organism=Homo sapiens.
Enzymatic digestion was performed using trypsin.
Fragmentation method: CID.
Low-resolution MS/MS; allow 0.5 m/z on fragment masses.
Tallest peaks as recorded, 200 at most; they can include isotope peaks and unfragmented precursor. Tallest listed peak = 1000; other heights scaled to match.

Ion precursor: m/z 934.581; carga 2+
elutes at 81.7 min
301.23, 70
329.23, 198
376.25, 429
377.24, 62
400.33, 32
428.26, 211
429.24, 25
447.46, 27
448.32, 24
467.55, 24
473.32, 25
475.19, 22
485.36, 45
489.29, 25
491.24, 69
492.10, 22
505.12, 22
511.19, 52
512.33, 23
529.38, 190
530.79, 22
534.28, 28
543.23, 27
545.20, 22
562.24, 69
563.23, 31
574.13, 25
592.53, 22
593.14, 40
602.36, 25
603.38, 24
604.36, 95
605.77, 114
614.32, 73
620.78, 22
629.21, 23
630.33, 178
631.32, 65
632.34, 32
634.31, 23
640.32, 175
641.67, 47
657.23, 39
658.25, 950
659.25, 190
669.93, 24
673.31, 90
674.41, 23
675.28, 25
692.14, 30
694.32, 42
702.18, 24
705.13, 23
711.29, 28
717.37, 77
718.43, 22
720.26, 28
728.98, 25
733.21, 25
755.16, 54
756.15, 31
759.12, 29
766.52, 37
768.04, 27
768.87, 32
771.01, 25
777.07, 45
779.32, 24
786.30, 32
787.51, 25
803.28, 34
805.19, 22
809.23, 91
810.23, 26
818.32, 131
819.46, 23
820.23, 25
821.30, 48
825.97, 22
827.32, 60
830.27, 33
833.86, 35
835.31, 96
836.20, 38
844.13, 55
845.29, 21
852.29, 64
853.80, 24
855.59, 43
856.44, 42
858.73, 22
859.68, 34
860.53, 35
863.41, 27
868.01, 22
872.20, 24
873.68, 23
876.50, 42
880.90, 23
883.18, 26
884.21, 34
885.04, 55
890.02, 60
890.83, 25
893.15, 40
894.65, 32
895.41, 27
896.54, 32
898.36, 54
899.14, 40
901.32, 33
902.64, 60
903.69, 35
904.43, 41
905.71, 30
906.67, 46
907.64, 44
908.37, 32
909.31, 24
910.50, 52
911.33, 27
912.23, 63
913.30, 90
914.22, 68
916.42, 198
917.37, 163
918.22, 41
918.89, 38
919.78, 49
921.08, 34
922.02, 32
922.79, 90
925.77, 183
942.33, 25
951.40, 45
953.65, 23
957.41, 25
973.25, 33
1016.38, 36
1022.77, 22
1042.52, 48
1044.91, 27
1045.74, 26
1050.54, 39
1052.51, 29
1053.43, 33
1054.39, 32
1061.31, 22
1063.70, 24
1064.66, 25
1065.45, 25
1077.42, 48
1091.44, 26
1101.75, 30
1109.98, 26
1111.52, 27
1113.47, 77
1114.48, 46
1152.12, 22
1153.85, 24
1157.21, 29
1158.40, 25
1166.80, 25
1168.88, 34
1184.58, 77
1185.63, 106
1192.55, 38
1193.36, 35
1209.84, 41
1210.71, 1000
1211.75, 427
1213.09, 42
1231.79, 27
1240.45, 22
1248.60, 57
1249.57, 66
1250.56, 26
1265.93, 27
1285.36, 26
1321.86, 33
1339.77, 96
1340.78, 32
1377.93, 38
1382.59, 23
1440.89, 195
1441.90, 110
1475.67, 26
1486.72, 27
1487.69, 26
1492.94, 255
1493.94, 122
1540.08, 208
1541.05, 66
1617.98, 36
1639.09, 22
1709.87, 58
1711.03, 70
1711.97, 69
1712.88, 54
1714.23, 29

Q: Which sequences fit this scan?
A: [+229.1629]-VVTEPPVVTLLDK[+229.1629]
Conf.: 0.99

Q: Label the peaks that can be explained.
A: 1210.71 is y9; 658.25 is b4; 376.25 is y1; 1211.75 is y9 13C; 1492.94 is b12; 428.26 is b2; 1540.08 is y12; 329.23 is b1; 1440.89 is y11; 529.38 is b3; 659.25 is b4 13C; 925.77 is parent-18^2; 630.33 is a4; 640.32 is b4-18; 818.32 is y5; 1493.94 is b12 13C; 605.77 is y9^2; 1441.90 is y11 13C; 1339.77 is y10; 604.36 is y3; 717.37 is y4; 301.23 is a1; 491.24 is y2; 1541.05 is y12 13C; 377.24 is y1 13C; 1050.54 is b8; 1377.93 is b11; 1340.78 is y10 13C; 400.33 is a2; 429.24 is b2 13C; 819.46 is y5 13C; 492.10 is y2 13C; 718.43 is y4 13C

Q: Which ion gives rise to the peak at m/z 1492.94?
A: It is b12 at m/z 1492.94: the first 12 residues (VVTEPPVVTLLD), charge 1+.

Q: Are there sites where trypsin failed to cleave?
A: No missed cleavages.

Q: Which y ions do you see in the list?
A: y1, y2, y3, y4, y5, y9, y10, y11 and y12.

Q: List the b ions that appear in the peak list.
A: b1, b2, b3, b4, b8, b11 and b12.